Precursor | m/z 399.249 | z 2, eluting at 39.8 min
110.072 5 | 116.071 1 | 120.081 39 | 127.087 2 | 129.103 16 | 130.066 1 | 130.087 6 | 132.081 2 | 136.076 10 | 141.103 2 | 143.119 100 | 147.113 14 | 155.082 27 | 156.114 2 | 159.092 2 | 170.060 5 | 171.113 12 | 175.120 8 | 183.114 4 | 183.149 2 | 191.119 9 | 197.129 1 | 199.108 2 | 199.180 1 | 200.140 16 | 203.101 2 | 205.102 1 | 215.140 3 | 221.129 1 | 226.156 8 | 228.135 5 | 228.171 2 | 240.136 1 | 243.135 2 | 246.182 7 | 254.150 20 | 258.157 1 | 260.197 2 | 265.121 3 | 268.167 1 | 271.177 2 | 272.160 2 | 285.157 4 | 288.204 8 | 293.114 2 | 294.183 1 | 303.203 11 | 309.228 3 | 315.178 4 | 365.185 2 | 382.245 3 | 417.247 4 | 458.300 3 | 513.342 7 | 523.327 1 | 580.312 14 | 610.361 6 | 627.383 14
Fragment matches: y1 at 147.11, y2 at 246.18, y3 at 303.20, y5 at 513.34, y6 at 627.38, b2 at 171.11, b3 at 285.16, y1-H2O at 129.10, y1-NH3 at 130.09, y2-H2O at 228.17, y4-H2O at 382.25, y6-NH3 at 610.36, a2 at 143.12, int PG-CO at 127.09, int PG at 155.08, int IN-CO at 200.14, int IN at 228.14, int PGV at 254.15, int IPG at 268.17
Sequences that fit:
#1 GINIPGVK	0.99
PTMs: none; Calculated monoisotopic mass: 796.4807 Da; Matched intensity: 62%; Cleavages seen: 5 of 7; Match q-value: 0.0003; Source protein: Pyruvate kinase (HMPREF9195_00293, A0AA87NN21); Residues: 156-163; Residues the ladder does not order: G1-I2, I4-P5

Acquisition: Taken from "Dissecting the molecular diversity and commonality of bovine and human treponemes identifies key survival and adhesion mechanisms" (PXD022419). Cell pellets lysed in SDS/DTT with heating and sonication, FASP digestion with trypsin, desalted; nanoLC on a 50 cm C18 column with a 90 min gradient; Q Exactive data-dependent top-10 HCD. The sample: material: cell pellet. Digest: trypsin. Instrument of acquisition: Q Exactive.